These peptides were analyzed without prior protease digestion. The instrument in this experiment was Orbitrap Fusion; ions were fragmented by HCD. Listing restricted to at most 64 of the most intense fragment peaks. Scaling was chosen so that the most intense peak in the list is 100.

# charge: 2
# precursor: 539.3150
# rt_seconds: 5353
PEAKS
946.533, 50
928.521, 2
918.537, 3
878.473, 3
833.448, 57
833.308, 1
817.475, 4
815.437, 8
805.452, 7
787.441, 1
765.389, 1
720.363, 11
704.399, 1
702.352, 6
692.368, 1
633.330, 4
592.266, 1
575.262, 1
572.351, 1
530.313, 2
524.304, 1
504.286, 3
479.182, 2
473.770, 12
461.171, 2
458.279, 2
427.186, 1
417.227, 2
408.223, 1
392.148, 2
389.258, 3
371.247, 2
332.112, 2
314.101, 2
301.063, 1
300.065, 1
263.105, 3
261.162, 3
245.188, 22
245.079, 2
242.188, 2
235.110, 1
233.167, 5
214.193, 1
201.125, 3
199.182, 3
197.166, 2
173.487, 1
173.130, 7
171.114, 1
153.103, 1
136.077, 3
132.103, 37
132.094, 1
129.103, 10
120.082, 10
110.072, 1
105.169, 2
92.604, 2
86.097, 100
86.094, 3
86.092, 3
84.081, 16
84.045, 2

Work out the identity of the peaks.
84.045 (imm. E-H2O) | 84.081 (imm. K-NH3) | 86.097 (imm. L/I) | 120.082 (imm. F) | 132.103 (y1) | 173.130 (SI-CO internal) | 201.125 (SI internal) | 214.193 (a2) | 233.167 (LF-CO internal) | 235.110 (FD-CO internal) | 242.188 (b2) | 245.079 (DE internal) | 245.188 (y2) | 261.162 (LF internal) | 263.105 (FD internal) | 314.101 (DES-H2O internal) | 332.112 (DES internal) | 371.247 (b3-H2O) | 389.258 (b3) | 392.148 (FDE internal) | 408.223 (b7-H2O²⁺) | 417.227 (b7²⁺) | 473.770 (b8²⁺) | 479.182 (FDES internal) | 504.286 (b4) | 530.313 (precursor-H2O²⁺) | 633.330 (b5) | 692.368 (a6) | 702.352 (b6-H2O) | 720.363 (b6) | 805.452 (a7) | 815.437 (b7-H2O) | 833.448 (b7) | 918.537 (a8) | 928.521 (b8-H2O) | 946.533 (b8)

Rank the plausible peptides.
1) KLFDESILI (0.99)

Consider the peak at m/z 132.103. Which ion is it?
The signal at m/z 132.103 is annotated y1: the last residue (I), charge 1+.

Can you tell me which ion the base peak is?
The signal at m/z 86.097 is annotated imm. L/I: the immonium ion of leucine or isoleucine.

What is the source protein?
Transformation/transcription domain-associated protein (TRRAP, Q9Y4A5), residues 353 to 361.